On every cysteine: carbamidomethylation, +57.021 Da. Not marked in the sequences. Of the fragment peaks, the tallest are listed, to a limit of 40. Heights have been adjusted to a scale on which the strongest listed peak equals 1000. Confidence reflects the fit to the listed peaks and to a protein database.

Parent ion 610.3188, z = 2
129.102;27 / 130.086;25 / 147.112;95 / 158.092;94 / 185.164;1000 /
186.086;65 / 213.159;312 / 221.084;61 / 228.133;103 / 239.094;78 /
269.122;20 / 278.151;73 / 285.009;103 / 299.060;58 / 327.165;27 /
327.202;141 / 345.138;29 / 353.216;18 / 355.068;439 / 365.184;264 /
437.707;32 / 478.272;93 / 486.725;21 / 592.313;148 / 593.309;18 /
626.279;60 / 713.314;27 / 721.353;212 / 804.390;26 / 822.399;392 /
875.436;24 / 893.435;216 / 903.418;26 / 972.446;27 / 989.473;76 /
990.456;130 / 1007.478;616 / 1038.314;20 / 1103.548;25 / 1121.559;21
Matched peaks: y1 +K = 147.112 | y2 +M = 278.151 | y3 +S = 365.184 | y4 +I = 478.272 | y5 +N = 592.313 | y6 +E = 721.353 | y7 +T = 822.399 | y8 +A = 893.435 | y9 +N = 1007.478 | b2 +VL = 213.159 | b3 +N = 327.202 | y1-H2O = 129.102 | y1-NH3 = 130.086 | y7-H2O = 804.390 | y9-H2O = 989.473 | y9-NH3 = 990.456 | a2 = 185.164 | internal-NA-CO = 158.092 | internal-NA = 186.086 | internal-LN = 228.133 | internal-TEN = 345.138
Peptide matches:
  VLNATENISMK [99%]
Theoretical neutral mass: 1218.6278 Da
Error: -3.9 ppm
Source protein: Uncharacterized protein C12orf50 (C12orf50, Q8NA57)
Location: 255-265
Species: Homo sapiens
Measured neutral mass: 1218.623 Da
Order taken from the database: V1-L2

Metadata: Sample from Homo sapiens. Peptide fragmentation: HCD.